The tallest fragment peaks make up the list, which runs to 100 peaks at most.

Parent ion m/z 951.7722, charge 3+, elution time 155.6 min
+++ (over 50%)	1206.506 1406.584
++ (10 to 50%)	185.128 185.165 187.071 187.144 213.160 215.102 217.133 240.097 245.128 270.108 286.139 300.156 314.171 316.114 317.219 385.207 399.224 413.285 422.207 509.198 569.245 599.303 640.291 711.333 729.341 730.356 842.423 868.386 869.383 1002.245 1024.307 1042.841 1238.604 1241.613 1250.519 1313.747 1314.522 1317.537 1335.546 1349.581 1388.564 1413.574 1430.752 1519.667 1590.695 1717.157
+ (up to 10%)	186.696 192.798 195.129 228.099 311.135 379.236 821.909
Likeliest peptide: EQADTIAIGEEVALVDDESGELM(+15.99)GSMK
Confidence: 0.90
Other contenders: none
Modifications: oxidation on M23
Formula: C117H193N29O49S2
Precursor mass error: +0.2 ppm
Bond coverage: 7 of 26
Protein match: Sulfate adenylyltransferase (sat, Q8KE30)
Protein positions: 92-118
Protein's organism: Chlorobaculum tepidum
Precursor neutral mass: 2852.295 Da
Marked peaks: 1250.519 y12-CH4SO | 1314.522 y12 | 240.097 b2-H2O | 842.423 b8 | 1349.581 y13-CH4SO | 1413.574 y13 | 711.333 b7-H2O | 729.341 b7 | 640.291 b6-H2O | 422.207 y4 | 569.245 y5 | 868.386 y8 | 1238.604 b12-H2O | 311.135 b3-H2O

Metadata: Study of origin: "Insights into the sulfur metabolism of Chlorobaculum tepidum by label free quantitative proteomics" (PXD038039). Sample organism: Chlorobaculum tepidum TLS. The sample: material: whole cell lysate; time: 20 hours post incubation. The protease used was trypsin. Fragmentation by HCD.